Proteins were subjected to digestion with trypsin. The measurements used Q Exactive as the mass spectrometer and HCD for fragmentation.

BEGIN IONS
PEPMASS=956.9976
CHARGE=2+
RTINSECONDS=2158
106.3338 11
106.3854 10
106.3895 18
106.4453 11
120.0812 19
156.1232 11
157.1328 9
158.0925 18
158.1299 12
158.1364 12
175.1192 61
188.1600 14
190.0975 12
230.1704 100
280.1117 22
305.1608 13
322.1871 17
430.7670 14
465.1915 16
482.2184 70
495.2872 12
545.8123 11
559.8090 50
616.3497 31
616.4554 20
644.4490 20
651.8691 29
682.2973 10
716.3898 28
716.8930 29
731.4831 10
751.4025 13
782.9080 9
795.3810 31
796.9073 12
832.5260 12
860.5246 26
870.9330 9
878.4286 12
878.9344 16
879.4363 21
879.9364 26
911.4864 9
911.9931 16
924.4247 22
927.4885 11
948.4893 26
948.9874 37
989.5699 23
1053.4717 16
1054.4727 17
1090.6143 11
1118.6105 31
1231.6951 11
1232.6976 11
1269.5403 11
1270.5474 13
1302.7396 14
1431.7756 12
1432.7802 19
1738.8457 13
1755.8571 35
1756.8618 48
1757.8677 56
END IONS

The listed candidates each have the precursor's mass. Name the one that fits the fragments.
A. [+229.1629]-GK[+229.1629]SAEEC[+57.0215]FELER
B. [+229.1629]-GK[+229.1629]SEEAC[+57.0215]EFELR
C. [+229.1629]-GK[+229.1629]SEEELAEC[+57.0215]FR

[+229.1629]-GK[+229.1629]SEEELAEC[+57.0215]FR, listed as C. The counts of b and y ions that match are 5 for A, 9 for B and 20 for C.

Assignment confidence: firm, 99%
Matched peaks:
120.0812  imm F
158.0925  y1-17
175.1192  y1
230.1704  whole tag
305.1608  y2-17
322.1871  y2
465.1915  y3-17
482.2184  y3
559.8090  b6^2+
616.3497  b7^2+
616.4554  a2
644.4490  b2
651.8691  b8^2+
682.2973  y5
716.3898  b9^2+
716.8930  b9^2+ M+1
731.4831  b3
795.3810  y6
832.5260  a4
860.5246  b4
924.4247  y7
948.4893  p-17^2+
948.9874  p-17^2+ M+1
989.5699  b5
1053.4717  y8
1054.4727  y8 M+1
1090.6143  a6
1118.6105  b6
1231.6951  b7
1232.6976  b7 M+1
1269.5403  y10
1270.5474  y10 M+1
1302.7396  b8
1431.7756  b9
1432.7802  b9 M+1